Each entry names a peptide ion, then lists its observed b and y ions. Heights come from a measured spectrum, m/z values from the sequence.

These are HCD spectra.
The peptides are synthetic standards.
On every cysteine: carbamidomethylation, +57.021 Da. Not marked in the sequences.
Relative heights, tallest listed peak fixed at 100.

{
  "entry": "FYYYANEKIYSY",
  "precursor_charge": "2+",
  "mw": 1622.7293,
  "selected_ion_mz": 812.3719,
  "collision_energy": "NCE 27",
  "peakList": {"182.081": [32, "y1"], "269.113": [58, "y2"], "311.139": [100, "b2"], "432.177": [8, "y3"], "474.202": [33, "b3"], "637.266": [3, "b4"], "657.306": [2, "y10++"], "673.356": [11, "y5"], "708.303": [3, "b5"], "802.398": [5, "y6"], "822.346": [2, "b6"], "916.441": [12, "y7"], "951.388": [5, "b7"], "987.478": [21, "y8"], "1079.483": [4, "b8"], "1150.542": [18, "y9"], "1192.567": [15, "b9"], "1313.605": [17, "y10"], "1355.631": [9, "b10"], "1442.663": [1, "b11"], "1476.668": [1, "y11"]}
}

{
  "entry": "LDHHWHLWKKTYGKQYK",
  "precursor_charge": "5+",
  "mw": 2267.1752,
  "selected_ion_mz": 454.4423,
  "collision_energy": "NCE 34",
  "peakList": {"147.113": [100, "y1"], "219.621": [3, "y3++"], "229.118": [32, "b2"], "276.130": [3, "b6+++"], "310.176": [41, "y2"], "312.179": [9, "y5++"], "366.177": [21, "b3"], "393.711": [25, "y6++"], "413.691": [20, "b6++"], "438.235": [33, "y3"], "443.915": [5, "y10+++"], "470.233": [3, "b7++"], "481.610": [9, "y11+++"], "503.236": [11, "b4"], "508.282": [13, "y8++"], "527.296": [13, "y12+++"], "566.330": [14, "y4"], "572.330": [25, "y9++"], "589.323": [11, "y13+++"], "623.351": [47, "y5"], "635.009": [15, "y14+++"], "665.369": [19, "y10++"], "721.911": [13, "y11++"], "786.414": [21, "y6"], "790.441": [7, "y12++"], "826.374": [11, "b6"], "887.462": [21, "y7"], "1015.557": [12, "y8"], "1143.652": [3, "y9"]}
}

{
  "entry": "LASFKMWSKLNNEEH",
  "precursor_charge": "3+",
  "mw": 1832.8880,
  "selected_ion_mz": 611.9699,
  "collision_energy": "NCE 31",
  "peakList": {"156.077": [100, "y1"], "185.128": [27, "b2"], "272.160": [10, "b3"], "285.119": [11, "y2"], "378.170": [2, "y6++"], "414.162": [3, "y3"], "442.217": [4, "y7++"], "485.733": [3, "y8++"], "528.205": [7, "y4"], "578.773": [7, "y9++"], "642.248": [16, "y5"], "644.293": [15, "y10++"], "678.364": [3, "b6"], "708.340": [20, "y11++"], "755.332": [18, "y6"], "775.395": [4, "b13++"], "781.875": [7, "y12++"], "825.391": [42, "y13++"], "839.917": [5, "b14++"], "860.909": [21, "y14++"], "883.427": [5, "y7"], "951.476": [3, "b8"], "970.459": [9, "y8"], "1079.571": [2, "b9"], "1156.538": [10, "y9"], "1287.579": [5, "y10"]}
}

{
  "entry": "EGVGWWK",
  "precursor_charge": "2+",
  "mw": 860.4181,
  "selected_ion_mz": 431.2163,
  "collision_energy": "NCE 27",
  "peakList": {"147.113": [16, "y1"], "187.071": [6, "b2"], "288.650": [2, "y4++"], "333.192": [62, "y2"], "338.184": [8, "y5++"], "519.271": [19, "y3"], "576.293": [100, "y4"], "675.361": [10, "y5"], "732.383": [7, "y6"]}
}

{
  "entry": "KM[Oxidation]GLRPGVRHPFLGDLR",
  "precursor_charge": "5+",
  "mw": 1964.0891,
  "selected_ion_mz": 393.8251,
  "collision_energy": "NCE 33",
  "peakList": {"175.119": [22, "y1"], "202.119": [1, "y3++"], "288.203": [100, "y2"], "301.676": [1, "b5++"], "383.554": [16, "b10+++"], "403.230": [10, "y3"], "409.232": [2, "y7++"], "415.905": [8, "b11+++"], "422.907": [1, "y11+++"], "460.251": [33, "y4"], "464.928": [8, "b12+++"], "506.298": [13, "b9++"], "573.336": [17, "y5"], "574.827": [2, "b10++"], "720.404": [4, "y6"]}
}

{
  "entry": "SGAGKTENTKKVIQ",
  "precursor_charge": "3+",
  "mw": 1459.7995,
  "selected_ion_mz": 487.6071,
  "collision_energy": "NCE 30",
  "peakList": {"145.061": [52, "b2"], "147.076": [100, "y1"], "216.098": [10, "b3"], "260.160": [19, "y2"], "273.119": [4, "b4"], "358.737": [8, "y6++"], "401.214": [4, "b5"], "415.758": [10, "y7++"], "487.324": [7, "y4"], "502.262": [6, "b6"], "530.803": [24, "y9++"], "551.796": [20, "b11++"], "594.851": [15, "y10++"], "601.330": [38, "b12++"], "615.419": [8, "y5"], "623.362": [75, "y11++"], "631.305": [8, "b7"], "657.872": [60, "b13++"], "658.880": [91, "y12++"], "687.391": [33, "y13++"], "716.466": [7, "y6"], "745.348": [4, "b8"], "830.509": [5, "y7"], "959.552": [5, "y8"], "974.490": [5, "b10"], "1060.600": [5, "y9"]}
}

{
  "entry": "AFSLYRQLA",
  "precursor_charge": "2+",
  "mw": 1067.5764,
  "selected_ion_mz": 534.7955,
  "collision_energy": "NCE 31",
  "peakList": {"203.139": [4, "y2"], "219.113": [34, "b2"], "306.145": [17, "b3"], "433.730": [1, "b7++"], "487.299": [12, "y4"], "490.272": [4, "b8++"], "650.362": [49, "y5"], "738.393": [4, "b6"], "763.446": [22, "y6"], "850.478": [100, "y7"], "866.452": [11, "b7"], "997.547": [2, "y8"]}
}

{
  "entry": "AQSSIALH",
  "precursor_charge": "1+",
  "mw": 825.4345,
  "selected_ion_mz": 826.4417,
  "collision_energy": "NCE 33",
  "peakList": {"156.077": [100, "y1"], "200.103": [31, "b2"], "269.161": [46, "y2"], "287.135": [15, "b3"], "340.198": [41, "y3"], "374.167": [15, "b4"], "487.251": [11, "b5"], "558.288": [19, "b6"], "671.372": [11, "b7"]}
}

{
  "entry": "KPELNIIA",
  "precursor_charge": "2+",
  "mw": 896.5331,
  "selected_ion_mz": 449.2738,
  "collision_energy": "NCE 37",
  "peakList": {"203.139": [16, "y2"], "226.155": [18, "b2"], "355.198": [13, "b3"], "468.282": [27, "b4"], "582.325": [100, "b5"], "695.409": [91, "b6"]}
}

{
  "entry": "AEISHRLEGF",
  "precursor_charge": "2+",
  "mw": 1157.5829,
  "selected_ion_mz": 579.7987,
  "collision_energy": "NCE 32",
  "peakList": {"166.086": [12, "y1"], "201.087": [62, "b2"], "223.108": [9, "y2"], "314.171": [7, "b3"], "347.685": [5, "b6++"], "352.150": [2, "y3"], "379.701": [15, "y6++"], "401.203": [3, "b4"], "404.227": [3, "b7++"], "423.217": [29, "y7++"], "468.749": [20, "b8++"], "479.759": [33, "y8++"], "497.259": [8, "b9++"], "538.262": [1, "b5"], "544.280": [12, "y9++"], "621.336": [22, "y5"], "694.363": [7, "b6"], "758.394": [37, "y6"], "807.447": [3, "b7"], "845.426": [100, "y7"], "936.490": [4, "b8"], "958.510": [43, "y8"], "993.511": [3, "b9"], "1087.553": [2, "y9"]}
}

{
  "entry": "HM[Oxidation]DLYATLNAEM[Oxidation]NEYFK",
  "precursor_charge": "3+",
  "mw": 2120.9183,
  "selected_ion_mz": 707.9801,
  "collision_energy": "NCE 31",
  "peakList": {"147.113": [63, "y1"], "285.102": [25, "b2"], "294.181": [50, "y2"], "374.160": [8, "b6++"], "400.129": [7, "b3"], "424.684": [8, "b7++"], "457.245": [42, "y3"], "513.213": [63, "b4"], "573.766": [21, "b10++"], "586.287": [15, "y4"], "676.276": [92, "b5"], "700.330": [38, "y5"], "747.313": [100, "b6"], "847.365": [45, "y6"], "848.361": [88, "b7"], "961.445": [18, "b8"], "976.408": [42, "y7"], "1047.445": [46, "y8"], "1161.488": [52, "y9"], "1274.572": [6, "y10"]}
}

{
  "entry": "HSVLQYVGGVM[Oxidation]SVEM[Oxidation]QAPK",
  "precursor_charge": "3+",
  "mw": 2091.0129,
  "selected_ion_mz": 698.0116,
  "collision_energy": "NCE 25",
  "peakList": {"147.113": [25, "y1"], "244.166": [100, "y2"], "315.203": [25, "y3"], "414.224": [25, "b7++"], "442.735": [25, "b8++"], "471.246": [38, "b9++"], "520.780": [25, "b10++"], "526.741": [62, "y9++"], "565.309": [62, "b5"], "633.297": [38, "y12++"], "719.339": [88, "y6"], "728.373": [88, "b6"], "827.441": [100, "b7"], "884.462": [38, "b8"], "889.416": [38, "b16++"], "905.440": [100, "y8"], "924.935": [25, "b17++"], "941.484": [88, "b9"], "1040.552": [50, "b10"], "1052.475": [75, "y9"], "1265.586": [38, "y12"]}
}

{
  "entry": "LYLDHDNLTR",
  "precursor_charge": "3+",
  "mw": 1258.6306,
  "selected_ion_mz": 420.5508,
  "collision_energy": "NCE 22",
  "peakList": {"175.119": [2, "y1"], "276.167": [2, "y2"], "277.155": [10, "b2"], "378.193": [19, "y6++"], "435.707": [20, "y7++"], "436.201": [7, "b7++"], "492.249": [100, "y8++"], "492.743": [48, "b8++"], "503.294": [4, "y4"], "573.781": [85, "y9++"], "618.321": [6, "y5"], "755.379": [3, "y6"], "870.406": [5, "y7"], "871.394": [2, "b7"]}
}